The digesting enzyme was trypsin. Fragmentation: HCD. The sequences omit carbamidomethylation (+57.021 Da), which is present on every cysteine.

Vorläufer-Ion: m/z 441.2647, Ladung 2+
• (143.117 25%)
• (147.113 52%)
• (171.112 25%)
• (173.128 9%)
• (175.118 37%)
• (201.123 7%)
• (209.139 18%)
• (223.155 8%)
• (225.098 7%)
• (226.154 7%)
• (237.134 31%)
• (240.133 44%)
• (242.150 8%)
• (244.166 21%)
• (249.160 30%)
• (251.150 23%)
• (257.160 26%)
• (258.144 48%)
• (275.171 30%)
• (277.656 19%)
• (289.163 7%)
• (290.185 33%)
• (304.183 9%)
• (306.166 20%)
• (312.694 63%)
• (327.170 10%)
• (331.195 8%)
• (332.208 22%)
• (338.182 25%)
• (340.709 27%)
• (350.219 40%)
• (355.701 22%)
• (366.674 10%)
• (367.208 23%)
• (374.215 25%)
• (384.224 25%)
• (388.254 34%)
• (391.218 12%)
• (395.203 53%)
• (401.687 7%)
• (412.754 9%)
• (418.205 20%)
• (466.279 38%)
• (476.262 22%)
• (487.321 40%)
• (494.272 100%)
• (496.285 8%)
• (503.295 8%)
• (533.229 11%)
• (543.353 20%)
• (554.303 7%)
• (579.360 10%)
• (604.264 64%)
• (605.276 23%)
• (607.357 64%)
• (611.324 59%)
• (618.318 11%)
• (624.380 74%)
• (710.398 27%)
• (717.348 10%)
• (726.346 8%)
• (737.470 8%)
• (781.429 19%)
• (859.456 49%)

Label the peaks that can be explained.
147.113 y1 +K, 275.171 y2 +Q, 388.254 y3 +I, 487.321 y4 +V, 244.166 y4++, 624.380 y5 +H, 312.694 y5++, 737.470 y6 +L, 412.754 y7++ +S, 258.144 b3 +GSL, 395.203 b4 +H, 494.272 b5 +V, 607.357 b6 +I, 304.183 b6++, 257.160 y2-H2O, 240.133 b3-H2O, 476.262 b5-H2O, 367.208 a4, 466.279 a5, 579.360 a6, 173.128 internal SL-CO, 201.123 internal SL, 209.139 internal HV-CO, 223.155 internal LH-CO, 237.134 internal HV, 242.150 internal IQ, 251.150 internal LH, 338.182 internal SLH, 350.219 internal LHV

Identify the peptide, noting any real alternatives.
GSLHVIQK, 99%